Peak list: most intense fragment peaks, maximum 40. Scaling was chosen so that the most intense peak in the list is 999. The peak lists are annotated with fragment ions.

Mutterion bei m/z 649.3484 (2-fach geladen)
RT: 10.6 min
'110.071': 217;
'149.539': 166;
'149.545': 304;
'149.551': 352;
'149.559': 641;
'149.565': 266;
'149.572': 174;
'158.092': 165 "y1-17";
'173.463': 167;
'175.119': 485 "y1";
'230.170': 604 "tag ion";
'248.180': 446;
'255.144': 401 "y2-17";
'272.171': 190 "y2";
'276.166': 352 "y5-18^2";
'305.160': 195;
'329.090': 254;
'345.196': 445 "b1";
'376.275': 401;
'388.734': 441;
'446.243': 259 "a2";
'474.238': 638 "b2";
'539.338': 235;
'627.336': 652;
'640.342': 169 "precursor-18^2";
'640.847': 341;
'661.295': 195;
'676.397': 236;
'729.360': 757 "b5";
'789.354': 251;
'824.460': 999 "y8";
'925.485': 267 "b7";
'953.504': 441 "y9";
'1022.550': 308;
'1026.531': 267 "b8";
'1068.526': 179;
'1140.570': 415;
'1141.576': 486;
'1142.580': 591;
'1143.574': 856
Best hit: [+229.1629]-DEPSAPVTPR
Chance of being right: 0.99
Competing matches: none
Mods: a TMT 6/10/11-plex tag on the N-terminus
Elemental formula: C53[13C]4H93N14[15N]O19
Precursor mass error: -4.2 ppm
Share of listed intensity explained: 42%
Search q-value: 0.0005
Protein match: RING zinc finger-like domain-containing protein (CTHT_0009790, G0S0F0)
Position in protein: 115-124
Protein's organism: Chaetomium thermophilum
Observed mass: 1296.682 Da

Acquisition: This sample is of Thermochaetoides thermophila origin. Experimental condition: strain: CGMCC 3.17990; material: mycelium; medium: CCM medium; time: 3 days growth; temperature: 30, 50 and 55 °C mixed in one TMT set; fraction: 2. The digestion used trypsin. MS instrument: Q Exactive Plus | fragmentation: HCD.